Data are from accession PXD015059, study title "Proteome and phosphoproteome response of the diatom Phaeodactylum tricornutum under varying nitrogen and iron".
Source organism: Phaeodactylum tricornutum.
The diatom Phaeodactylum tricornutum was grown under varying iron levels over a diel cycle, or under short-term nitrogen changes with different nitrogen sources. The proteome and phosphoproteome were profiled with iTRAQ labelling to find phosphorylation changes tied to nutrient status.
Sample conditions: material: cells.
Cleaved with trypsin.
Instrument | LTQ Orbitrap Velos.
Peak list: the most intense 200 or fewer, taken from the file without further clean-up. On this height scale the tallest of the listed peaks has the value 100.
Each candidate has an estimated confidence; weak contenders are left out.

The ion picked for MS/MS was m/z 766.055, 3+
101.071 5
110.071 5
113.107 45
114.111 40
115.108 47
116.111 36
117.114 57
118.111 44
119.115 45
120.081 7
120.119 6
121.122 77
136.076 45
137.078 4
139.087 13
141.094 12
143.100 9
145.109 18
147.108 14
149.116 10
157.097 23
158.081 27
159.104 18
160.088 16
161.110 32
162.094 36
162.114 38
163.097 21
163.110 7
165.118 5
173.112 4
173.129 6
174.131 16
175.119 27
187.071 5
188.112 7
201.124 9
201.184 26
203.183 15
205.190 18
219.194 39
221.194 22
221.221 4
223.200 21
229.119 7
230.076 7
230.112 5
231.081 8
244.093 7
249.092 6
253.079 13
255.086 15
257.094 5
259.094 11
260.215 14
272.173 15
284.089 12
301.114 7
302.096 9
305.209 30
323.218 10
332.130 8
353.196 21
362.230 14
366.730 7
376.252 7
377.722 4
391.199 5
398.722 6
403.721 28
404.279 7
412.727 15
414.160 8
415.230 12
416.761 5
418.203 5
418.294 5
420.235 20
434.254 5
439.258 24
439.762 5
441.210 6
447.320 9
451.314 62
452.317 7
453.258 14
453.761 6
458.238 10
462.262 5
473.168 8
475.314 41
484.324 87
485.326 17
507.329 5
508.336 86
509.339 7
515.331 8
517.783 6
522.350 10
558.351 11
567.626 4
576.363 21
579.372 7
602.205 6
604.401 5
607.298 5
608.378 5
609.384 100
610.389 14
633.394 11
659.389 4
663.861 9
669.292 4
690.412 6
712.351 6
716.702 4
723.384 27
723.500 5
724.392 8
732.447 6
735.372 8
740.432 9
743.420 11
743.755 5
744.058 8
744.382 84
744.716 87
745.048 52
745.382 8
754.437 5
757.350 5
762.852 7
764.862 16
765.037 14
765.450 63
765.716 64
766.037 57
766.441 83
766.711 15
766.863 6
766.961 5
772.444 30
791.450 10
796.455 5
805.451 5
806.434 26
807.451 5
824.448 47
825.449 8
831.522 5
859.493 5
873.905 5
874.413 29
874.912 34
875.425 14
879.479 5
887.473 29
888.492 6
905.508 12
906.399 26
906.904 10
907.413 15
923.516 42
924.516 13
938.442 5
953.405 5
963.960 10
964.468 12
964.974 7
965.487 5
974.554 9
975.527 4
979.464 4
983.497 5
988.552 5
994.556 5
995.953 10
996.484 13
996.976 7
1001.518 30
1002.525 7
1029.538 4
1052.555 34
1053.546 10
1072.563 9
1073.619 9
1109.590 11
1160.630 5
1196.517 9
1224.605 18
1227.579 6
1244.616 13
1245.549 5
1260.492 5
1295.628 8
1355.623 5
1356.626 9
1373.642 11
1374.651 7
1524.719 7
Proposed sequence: [+304.2054]-GITM[+15.9949]TVEGDANDYTGK[+304.2054]
Match probability: 0.99
Backbone bonds with an ion: 15 of 15
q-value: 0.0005
Order not fixed by the main ion series: none
Peak assignments: 451.314: y(1) +K[+304.2054]; 508.336: y(2) +G; 609.384: y(3) +T; 772.444: y(4) +Y; 887.473: y(5) +D; 1001.518: y(6) +N; 1072.563: y(7) +A; 1244.616: y(9) +GD; 1373.642: y(10) +E; 362.230: b(1) +[+304.2054]-G; 475.314: b(2) +I; 576.363: b(3) +T; 723.384: b(4) +M[+15.9949]; 824.448: b(5) +T; 923.516: b(6) +V; 1052.555: b(7) +E; 1109.590: b(8) +G; 1224.605: b(9) +D; 1295.628: b(10) +A; 1524.719: b(12) +ND; 754.437: y(4)-18; 377.722: y(4)-18^2+; 983.497: y(6)-18; 1227.579: y(9)-17; 1355.623: y(10)-18; 1356.626: y(10)-17; 558.351: b(3)-18; 806.434: b(5)-18; 905.508: b(6)-18; 988.552: b(7)-64; 447.320: a(2); 796.455: a(5); 744.716: prec-64^3+; 244.093: int GDA; 284.089: int EGD-18; 301.114: int DAN; 302.096: int EGD; 136.076: imm Y; 305.209: whole tag; 113.107: reporter ion; 114.111: reporter ion; 115.108: reporter ion; 116.111: reporter ion; 117.114: reporter ion; 118.111: reporter ion; 119.115: reporter ion; 120.119: reporter ion; 121.122: reporter ion; 137.078: imm Y iso1; 452.317: y(1) iso1; 509.339: y(2) iso1; 610.389: y(3) iso1; 724.392: b(4) iso1; 745.048: prec-64^3+ iso1; 745.382: prec-64^3+ iso2; 825.449: b(5) iso1; 924.516: b(6) iso1; 1002.525: y(6) iso1; 1374.651: y(10) iso1